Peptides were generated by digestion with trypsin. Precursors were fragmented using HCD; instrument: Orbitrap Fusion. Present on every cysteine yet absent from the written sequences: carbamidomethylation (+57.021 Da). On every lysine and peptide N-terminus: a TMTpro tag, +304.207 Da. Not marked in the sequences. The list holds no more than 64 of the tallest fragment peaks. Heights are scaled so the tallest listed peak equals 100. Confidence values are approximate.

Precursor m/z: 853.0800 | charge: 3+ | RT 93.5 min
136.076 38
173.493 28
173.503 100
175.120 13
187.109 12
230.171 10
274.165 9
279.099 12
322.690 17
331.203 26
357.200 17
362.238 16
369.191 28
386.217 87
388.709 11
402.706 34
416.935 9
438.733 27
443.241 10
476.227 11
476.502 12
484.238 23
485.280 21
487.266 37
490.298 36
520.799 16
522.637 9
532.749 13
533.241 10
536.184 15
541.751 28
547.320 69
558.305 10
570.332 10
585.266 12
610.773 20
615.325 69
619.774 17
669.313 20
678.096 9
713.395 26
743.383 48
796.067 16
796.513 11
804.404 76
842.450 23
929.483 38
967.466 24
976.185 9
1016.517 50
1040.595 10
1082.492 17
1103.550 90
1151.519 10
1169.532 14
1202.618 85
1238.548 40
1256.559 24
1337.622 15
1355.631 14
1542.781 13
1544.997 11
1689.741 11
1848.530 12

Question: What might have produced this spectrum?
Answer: GQGPCYDSSVVSSSVQGATPGGR, 99%

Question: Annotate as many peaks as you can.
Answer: 136.076 = Y immonium, 175.120 = y1, 187.109 = int(SV), 279.099 = int(YD), 362.238 = b1, 369.191 = y4-NH3, 386.217 = y4, 487.266 = y5, 490.298 = b2, 536.184 = int(PCYD), 547.320 = b3, 558.305 = y6, 615.325 = y7, 743.383 = y8, 804.404 = b5, 842.450 = y9, 929.483 = y10, 967.466 = b6, 1016.517 = y11, 1082.492 = b7, 1103.550 = y12, 1151.519 = b8-H2O, 1169.532 = b8, 1202.618 = y13, 1238.548 = b9-H2O, 1256.559 = b9, 1337.622 = b10-H2O, 1355.631 = b10

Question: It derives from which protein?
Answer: Envelope polyprotein (env, A0A345IT93), residues 68 to 90.

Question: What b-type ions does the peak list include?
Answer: b1, b2, b3, b5, b6, b7, b8, b9 and b10.

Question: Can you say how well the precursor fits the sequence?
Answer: The deviation from the calculated m/z of 853.0806 is -0.7 ppm.